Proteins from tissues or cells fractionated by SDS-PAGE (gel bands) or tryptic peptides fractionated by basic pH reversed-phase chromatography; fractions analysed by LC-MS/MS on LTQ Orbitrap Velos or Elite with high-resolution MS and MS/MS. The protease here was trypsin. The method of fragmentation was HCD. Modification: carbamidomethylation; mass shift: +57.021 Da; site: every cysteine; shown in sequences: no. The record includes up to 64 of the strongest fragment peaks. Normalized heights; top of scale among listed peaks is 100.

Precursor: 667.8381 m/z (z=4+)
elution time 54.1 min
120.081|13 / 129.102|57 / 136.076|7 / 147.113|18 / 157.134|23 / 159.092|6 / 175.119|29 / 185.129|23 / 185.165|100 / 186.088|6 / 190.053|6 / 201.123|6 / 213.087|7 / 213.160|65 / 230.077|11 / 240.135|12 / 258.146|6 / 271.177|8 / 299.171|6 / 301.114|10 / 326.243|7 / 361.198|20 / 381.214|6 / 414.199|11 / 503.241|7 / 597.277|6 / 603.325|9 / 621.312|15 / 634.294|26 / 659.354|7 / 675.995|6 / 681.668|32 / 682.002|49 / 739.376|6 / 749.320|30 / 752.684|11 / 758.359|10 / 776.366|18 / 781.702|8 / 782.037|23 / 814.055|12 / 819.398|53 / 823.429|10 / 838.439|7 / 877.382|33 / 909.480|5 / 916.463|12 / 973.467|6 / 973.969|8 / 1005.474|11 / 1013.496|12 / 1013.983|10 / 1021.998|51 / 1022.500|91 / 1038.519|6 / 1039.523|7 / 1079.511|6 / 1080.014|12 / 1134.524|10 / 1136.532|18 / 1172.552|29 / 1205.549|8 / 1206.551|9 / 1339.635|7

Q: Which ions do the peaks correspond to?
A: [(175.119, "y1 +R"), (361.198, "y2 +W"), (634.294, "y5 +SGE"), (749.320, "y6 +D"), (877.382, "y7 +Q"), (1005.474, "y8 +K"), (503.241, "y8^2"), (1134.524, "y9 +E"), (1205.549, "y10 +A"), (973.467, "y17^2"), (1021.998, "y18^2 +P"), (681.668, "y18^3"), (1079.511, "y19^2 +D"), (1136.532, "y20^2 +N"), (781.702, "y21^3 +A"), (819.398, "y22^3 +L"), (213.160, "b2 +IV"), (326.243, "b3 +L"), (823.429, "b16-H2O^2"), (185.165, "a2"), (157.134, "int(LA-CO)"), (185.129, "int(LA)"), (186.088, "int(AN)"), (213.087, "int(DP)"), (230.077, "int(ND)"), (240.135, "int(EK-H2O)"), (258.146, "int(EK)"), (299.171, "int(LAN)"), (301.114, "int(AND)"), (414.199, "int(LAND)"), (159.092, "Imm-W"), (682.002, "y18^3 13C"), (973.969, "y17^2 13C"), (1022.500, "y18^2 13C"), (1080.014, "y19^2 13C"), (1206.551, "y10 13C")]

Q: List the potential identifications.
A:
1. IVLANDPDADRLAVAEKQDSGEWR	0.99